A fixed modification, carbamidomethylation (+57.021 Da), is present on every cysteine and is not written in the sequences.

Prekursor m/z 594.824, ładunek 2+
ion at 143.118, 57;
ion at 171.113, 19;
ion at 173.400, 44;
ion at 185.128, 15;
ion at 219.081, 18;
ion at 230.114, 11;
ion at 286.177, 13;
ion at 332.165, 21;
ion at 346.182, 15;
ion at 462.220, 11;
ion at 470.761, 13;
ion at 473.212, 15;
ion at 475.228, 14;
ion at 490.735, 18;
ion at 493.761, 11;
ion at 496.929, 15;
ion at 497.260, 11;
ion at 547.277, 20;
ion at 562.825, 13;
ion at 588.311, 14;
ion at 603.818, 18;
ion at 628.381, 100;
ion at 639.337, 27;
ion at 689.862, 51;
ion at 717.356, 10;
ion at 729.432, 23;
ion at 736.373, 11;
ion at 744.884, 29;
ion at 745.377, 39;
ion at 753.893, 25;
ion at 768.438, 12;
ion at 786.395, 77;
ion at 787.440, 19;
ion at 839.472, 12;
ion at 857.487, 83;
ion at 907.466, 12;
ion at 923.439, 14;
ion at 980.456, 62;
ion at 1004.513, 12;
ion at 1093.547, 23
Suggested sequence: LAM(+15.99)AGTPSIGVR
Chance of being right: 90%
Could also be: none found
PTMs: oxidation on M3
Elemental formula: C50H89N15O16S
Matched intensity: 31%
Backbone bonds with an ion: 4 of 11
Protein match: Long-chain-fatty-acid--CoA ligase (FEAC_01680, A0A0D8FYC7)
Protein positions: 340-351
Protein's organism: Ferrimicrobium acidiphilum
Annotation: y6 = 628.381, y7 = 729.432, y9 = 857.487, y10 = 1004.513, b2 = 185.128, b3 = 332.165, y8-H2O = 768.438, y9-H2O = 839.472, y10-H2O²⁺ = 493.761, p-CH4SO²⁺ = 562.825, internal-AGT = 230.114

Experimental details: In terms of species, the sample is from Ferrimicrobium acidiphilum DSM 19497. The sample: run type: fraction series; strain: DSM 19497; material: cells; fraction: basic reverse phase fraction 08. The digest was prepared with trypsin. The mass spectrometer used was Orbitrap Fusion, with HCD as the fragmentation method.